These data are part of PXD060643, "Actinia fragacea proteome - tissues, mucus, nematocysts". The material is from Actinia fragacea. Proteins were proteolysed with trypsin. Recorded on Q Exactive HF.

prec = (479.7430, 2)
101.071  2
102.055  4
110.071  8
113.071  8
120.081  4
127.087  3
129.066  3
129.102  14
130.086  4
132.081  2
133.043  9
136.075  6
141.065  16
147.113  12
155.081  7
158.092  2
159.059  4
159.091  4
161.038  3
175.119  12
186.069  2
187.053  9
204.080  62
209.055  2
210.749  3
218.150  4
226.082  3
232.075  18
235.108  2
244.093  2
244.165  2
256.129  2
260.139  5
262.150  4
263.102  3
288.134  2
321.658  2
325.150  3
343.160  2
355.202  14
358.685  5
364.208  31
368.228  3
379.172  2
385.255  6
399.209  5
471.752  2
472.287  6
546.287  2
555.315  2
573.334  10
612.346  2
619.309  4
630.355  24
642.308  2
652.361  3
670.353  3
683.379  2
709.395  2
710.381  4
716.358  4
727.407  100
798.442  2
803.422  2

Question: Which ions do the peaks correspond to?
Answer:
127.087: PG-CO internal
133.043: a1
155.081: PG internal
158.092: y1-NH3
175.119: y1
204.080: a2
232.075: b2
256.129: PGT internal
343.160: PGTS internal
355.202: y7-H2O²⁺
364.208: y7²⁺
368.228: y3-NH3
385.255: y3
472.287: y4
573.334: y5
612.346: y6-H2O
630.355: y6
709.395: y7-H2O
710.381: y7-NH3
727.407: y7
798.442: y8

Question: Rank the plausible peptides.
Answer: C[+57.0215]APGTSPIR
Probability: 99%

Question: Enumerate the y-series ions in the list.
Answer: y1, y3, y4, y5, y6, y7 and y8.

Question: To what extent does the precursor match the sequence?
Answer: Calculated m/z: 479.7424; error: +1.3 ppm.

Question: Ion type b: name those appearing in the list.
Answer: b2.

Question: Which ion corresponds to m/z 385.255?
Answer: That's y3 at m/z 385.255, in other words the last 3 residues (PIR), charge 1+.